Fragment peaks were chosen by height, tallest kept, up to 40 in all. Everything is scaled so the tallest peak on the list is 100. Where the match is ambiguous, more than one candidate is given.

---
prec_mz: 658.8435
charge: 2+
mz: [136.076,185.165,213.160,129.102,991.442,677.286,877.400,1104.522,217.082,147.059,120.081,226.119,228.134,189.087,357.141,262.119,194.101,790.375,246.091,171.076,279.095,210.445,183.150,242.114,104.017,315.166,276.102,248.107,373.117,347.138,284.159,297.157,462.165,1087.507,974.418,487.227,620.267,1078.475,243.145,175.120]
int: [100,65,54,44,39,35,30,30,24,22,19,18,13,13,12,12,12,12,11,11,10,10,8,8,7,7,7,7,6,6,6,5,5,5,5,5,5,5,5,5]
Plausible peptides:
- LVINSLGDQDSR (high, 99%)
Modified residues: none; Elemental formula: C54H93N17O21; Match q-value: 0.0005; Protein match: Histidine--tRNA ligase (hisS, O32039); Neutral mass: 1315.672 Da; Residues whose order the peaks leave open: L1-V2, D8-S11
Annotation: y1 175.120; a2 185.165; b2 213.160; internal IN 228.134; internal INS-H2O 297.157; internal INS 315.166; y4-H2O 487.227; y5 620.267; y6 677.286; y7 790.375; y8 877.400; y9-NH3 974.418; y9 991.442; y10-NH3 1087.507; y10 1104.522

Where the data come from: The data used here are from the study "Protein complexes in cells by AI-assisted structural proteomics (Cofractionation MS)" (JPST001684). Sample: Bacillus subtilis subsp. subtilis str. 168. Sample conditions: strain: 168. Digestion was done with trypsin. Spectra were acquired on Q Exactive.